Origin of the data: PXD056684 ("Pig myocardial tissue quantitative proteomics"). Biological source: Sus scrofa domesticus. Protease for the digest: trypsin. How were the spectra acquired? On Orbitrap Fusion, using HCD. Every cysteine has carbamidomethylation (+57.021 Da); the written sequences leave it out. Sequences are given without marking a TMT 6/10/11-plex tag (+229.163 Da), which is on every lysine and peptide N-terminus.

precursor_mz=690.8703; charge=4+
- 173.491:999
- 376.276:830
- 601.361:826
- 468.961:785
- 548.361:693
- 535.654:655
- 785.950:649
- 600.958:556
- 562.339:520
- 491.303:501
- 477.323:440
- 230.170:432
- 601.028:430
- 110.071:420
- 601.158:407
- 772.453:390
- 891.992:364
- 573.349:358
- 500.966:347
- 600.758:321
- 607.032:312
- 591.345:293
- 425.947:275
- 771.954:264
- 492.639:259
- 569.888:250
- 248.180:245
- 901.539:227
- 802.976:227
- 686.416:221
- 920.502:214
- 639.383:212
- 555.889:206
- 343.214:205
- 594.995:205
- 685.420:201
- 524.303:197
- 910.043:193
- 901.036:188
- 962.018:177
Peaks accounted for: 230.170 whole tag | 376.276 y1 | 491.303 y2 | 524.303 b9^3+ | 548.361 b5-H2O^2+ | 562.339 y3 | 594.995 b11^3+ | 785.950 b9^2+ | 891.992 b11^2+ | 920.502 b12^2+ | 962.018 b13-H2O^2+
Proposed peptide: LKQREEQAEPDGTEEADK (fairly high, 90%)
Modifications: only the fixed ones
Theoretical neutral mass: 2759.4546 Da
Backbone bonds with an ion: 6 of 17
Order not fixed by the main ion series: L1-E9, P10-D11, T13-E15